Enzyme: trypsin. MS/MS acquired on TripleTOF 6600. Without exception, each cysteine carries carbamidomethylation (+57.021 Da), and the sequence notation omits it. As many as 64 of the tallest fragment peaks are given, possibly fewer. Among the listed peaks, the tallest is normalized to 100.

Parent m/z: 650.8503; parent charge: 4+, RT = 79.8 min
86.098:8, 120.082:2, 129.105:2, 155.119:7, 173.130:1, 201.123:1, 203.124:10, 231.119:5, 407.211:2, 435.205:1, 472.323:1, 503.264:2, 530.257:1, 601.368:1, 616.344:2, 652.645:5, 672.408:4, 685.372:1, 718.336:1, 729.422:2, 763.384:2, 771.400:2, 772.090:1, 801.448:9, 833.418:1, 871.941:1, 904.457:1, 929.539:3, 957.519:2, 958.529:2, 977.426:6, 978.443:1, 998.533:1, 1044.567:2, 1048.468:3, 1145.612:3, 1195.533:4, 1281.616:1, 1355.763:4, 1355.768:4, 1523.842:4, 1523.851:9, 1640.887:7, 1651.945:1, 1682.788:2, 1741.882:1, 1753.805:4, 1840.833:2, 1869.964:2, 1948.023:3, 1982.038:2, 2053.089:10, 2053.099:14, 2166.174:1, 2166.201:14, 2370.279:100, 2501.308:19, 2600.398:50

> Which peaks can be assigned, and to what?
472.323  y4
601.368  y5 +E
672.408  y6 +A
801.448  y7 +E
929.539  y8 +K
1044.567  y9 +D
1145.612  y10 +T
1355.763  y12 +PI
1523.842  y14 +PA
1651.945  y15 +K
998.533  y19²⁺
2053.089  y20 +G
2166.174  y21 +I
2370.279  y23 +GF
2501.308  y24 +M
231.119  b2 +VM
435.205  b4 +GF
763.384  b8
203.124  a2
407.211  a4
86.098  imm(L/I)
120.082  imm(F)

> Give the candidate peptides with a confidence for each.
VMGFIGGTADKPAPITDKEAEAILR
Match confidence: very high, 99%

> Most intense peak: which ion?
Assignment for m/z 2370.279: y23, i.e. the last 23 residues (GFIGGTADKPAPITDKEAEAILR), charge 1+.

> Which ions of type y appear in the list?
y4, y5, y6, y7, y8, y9, y10, y12, y14, y15, y19, y20, y21, y23 and y24.

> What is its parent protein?
Transcription termination/antitermination protein NusG (nusG, A0ACD4XRN2), residues 85 to 109.